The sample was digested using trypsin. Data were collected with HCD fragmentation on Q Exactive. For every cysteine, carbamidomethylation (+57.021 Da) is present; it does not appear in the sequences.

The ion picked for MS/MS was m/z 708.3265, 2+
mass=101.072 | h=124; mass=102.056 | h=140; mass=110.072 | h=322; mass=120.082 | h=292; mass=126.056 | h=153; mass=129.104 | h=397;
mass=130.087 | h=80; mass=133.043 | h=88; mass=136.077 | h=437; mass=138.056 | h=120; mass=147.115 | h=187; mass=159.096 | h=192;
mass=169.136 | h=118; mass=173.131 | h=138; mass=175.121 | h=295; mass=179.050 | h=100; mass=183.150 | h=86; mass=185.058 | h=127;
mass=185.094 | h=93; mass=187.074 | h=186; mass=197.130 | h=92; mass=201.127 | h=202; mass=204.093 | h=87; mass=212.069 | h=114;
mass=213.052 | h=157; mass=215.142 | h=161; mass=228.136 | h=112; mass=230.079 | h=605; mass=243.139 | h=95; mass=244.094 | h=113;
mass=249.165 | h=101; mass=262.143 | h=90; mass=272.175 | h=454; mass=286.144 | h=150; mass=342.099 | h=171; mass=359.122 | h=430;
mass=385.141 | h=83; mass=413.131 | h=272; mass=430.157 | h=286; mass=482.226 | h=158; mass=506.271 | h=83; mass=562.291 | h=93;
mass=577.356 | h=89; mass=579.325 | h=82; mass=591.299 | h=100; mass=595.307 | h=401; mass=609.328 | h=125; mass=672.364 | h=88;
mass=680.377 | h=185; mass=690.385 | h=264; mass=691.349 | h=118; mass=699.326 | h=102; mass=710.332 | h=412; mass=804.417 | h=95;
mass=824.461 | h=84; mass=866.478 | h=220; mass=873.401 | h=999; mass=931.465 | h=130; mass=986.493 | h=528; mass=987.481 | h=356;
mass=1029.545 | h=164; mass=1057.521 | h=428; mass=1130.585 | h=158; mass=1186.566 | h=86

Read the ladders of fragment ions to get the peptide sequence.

Precursor m/z 708.3265 at 2+ works out to 1414.638 Da neutral mass.

y ions: C-terminus first, starting mass water plus a proton (19.018):
y1 175.121: +156.103 = R
y3 482.226: +307.105 = perhaps C(+57.02) + F (order unknown)
y4 595.307: +113.081 = L/I
y5 710.332: +115.025 = D
y6 873.401: +163.069 = Y
y7 986.493: +113.092 = L/I
y8 1057.521: +71.028 = A
y9 1186.566: +129.045 = E
Subtracting the last y ion from MH+: 229.08 = perhaps D + N (order unknown)

The b ions, taken from the N-terminus, build up from a proton (1.007):
b2 230.079: +229.072 = perhaps D + N (order unknown)
b3 359.122: +129.043 = E
b4 430.157: +71.035 = A

That gives [gap 229.072]EALYDL[gap 307.105]R; these steps do not settle the rest. L = Leu or Ile.

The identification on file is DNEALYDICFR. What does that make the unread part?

DN accounts for the 229.072 gap (calc. 229.070).
C(cam)F accounts for the 307.105 gap (calc. 307.099).
The peptide's calculated mass is 1414.619 Da.

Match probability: 99%
Ions assigned: 102.056 [immonium E], 120.082 [immonium F], 133.043 [immonium C(cam)], 136.077 [immonium Y], 175.121 [y1], 212.069 [b2-H2O], 213.052 [b2-NH3], 230.079 [b2], 244.094 [internal NE], 342.099 [b3-NH3], 359.122 [b3], 413.131 [b4-NH3], 430.157 [b4], 482.226 [y3], 595.307 [y4], 710.332 [y5], 873.401 [y6], 986.493 [y7], 1057.521 [y8], 1186.566 [y9]